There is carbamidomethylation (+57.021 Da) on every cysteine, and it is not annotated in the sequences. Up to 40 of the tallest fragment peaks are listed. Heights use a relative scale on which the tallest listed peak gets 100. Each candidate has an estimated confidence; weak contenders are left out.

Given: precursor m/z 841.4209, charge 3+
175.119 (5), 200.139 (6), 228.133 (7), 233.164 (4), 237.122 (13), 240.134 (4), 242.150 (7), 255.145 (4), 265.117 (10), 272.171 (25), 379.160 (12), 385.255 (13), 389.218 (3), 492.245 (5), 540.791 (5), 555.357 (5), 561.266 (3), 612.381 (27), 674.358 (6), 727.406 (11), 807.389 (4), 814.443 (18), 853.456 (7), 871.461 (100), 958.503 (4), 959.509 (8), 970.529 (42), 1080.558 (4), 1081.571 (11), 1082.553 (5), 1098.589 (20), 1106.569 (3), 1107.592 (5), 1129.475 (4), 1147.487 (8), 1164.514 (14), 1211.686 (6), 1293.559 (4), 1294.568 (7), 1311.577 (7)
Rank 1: TYNLSLDNGGEFLQVGSDGGLLPR (99%)
Mods: none
Chemical formula: C110H172N30O38
Calculated mass: 2521.2449 Da
Bond coverage: 16 of 23
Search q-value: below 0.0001
From protein: Spore copper-dependent laccase (Outer coat) (BATR1942_00660, A0ABN3Z8T9)
Protein positions: 262-285
Precursor neutral mass: 2521.241 Da
Peak annotations:
175.12  y1
200.14  int(NL-CO)
228.13  int(NL)
237.12  a2
242.15  int(LQ)
255.15  y2-NH3
265.12  b2
272.17  y2
379.16  b3
385.26  y3
389.22  int(FLQ)
492.25  b4
540.79  y11-H2O²⁺
555.36  y5
561.27  b5-H2O
612.38  y6
674.36  b6-H2O
727.41  y7
807.39  b7
814.44  y8
853.46  y9-H2O
871.46  y9
970.53  y10
1081.57  y11-NH3
1098.59  y11
1147.49  b11-NH3
1164.51  b11
1211.69  y12
1293.56  b12-H2O
1294.57  b12-NH3
1311.58  b12

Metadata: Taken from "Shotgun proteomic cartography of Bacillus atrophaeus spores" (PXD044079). The material is from Bacillus atrophaeus ATCC 9372. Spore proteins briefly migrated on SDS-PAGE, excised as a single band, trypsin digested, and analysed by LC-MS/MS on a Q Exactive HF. The sample: strain: ATCC 9372; material: spores; extract: SDS-PAGE single band, trypsin digest. Digestion protease: trypsin. Instrument used: Q Exactive HF.